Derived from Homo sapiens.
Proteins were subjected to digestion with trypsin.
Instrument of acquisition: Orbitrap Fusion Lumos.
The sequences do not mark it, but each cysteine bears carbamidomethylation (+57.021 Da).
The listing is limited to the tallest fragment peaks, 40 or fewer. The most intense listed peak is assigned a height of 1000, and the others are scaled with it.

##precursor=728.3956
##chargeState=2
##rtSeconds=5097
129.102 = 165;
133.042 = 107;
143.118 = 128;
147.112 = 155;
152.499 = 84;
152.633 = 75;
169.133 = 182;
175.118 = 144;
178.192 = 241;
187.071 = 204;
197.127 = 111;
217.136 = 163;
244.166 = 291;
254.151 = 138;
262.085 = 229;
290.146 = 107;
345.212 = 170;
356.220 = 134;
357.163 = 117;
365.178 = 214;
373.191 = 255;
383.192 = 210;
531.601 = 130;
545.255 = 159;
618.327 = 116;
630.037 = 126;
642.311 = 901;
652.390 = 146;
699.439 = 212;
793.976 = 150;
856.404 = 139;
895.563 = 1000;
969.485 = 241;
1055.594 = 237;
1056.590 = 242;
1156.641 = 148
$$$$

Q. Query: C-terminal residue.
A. It is lysine (K).

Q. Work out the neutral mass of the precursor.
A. 1454.777 Da, where the mass equals 2 times (m/z − 1.00728).

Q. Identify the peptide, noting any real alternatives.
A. EGLTCPVGIALTPK (99%)

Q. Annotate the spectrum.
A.
y9	895.56
y2	244.17
y10 isotope	1056.59
y10	1055.59
y7	699.44
b4-H2O	383.19
b2	187.07
y3	345.21
y1-H2O	129.10
y1	147.11
y11	1156.64
PVG internal	254.15
immonium C(cam)	133.04

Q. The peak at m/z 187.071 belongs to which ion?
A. The ion observed at m/z 187.071 is b2. It represents the first 2 residues (EG), charge 1+.

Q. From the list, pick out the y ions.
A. y1, y2, y3, y7, y9, y10 and y11.

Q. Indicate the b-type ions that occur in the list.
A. b2.